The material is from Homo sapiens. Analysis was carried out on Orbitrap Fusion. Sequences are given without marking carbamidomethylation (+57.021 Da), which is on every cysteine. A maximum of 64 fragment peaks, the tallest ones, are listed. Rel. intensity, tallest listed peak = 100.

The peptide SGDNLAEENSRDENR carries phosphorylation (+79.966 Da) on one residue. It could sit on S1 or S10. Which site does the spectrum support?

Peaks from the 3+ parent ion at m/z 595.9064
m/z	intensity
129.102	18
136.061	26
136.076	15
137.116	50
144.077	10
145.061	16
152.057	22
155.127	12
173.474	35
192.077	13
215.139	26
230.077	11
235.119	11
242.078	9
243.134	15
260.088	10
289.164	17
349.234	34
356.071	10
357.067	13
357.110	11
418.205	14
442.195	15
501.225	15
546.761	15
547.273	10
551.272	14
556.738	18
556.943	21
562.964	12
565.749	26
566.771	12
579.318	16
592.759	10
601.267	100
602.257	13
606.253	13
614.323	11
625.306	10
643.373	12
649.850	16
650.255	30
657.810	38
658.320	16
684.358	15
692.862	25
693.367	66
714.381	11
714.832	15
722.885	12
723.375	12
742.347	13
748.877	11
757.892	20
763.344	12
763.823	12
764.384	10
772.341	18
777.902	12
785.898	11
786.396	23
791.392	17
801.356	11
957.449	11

Ion(s) b2 at 145.061, y10(2+) at 650.255 and y12(2+) at 763.823: match for S10, no match for S1. The modification is placed on S10, which gives SGDNLAEENS(ph)RDENR.

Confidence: secure
Peak annotations: 289.164 [y2 +NR]; 418.205 [y3 +E]; 650.255 [y10(2+)]; 763.823 [y12(2+) +NL]; 145.061 [b2 +SG]; 260.088 [b3 +D]; 501.225 [y8-98(2+)]; 565.749 [y9-98(2+)]; 601.267 [y10-98(2+)]; 657.810 [y11-98(2+)]; 714.832 [y12-98(2+)]; 772.341 [y13-98(2+)]; 242.078 [b3-18]; 357.110 [b4-17]; 658.320 [y11-98(2+) M+1]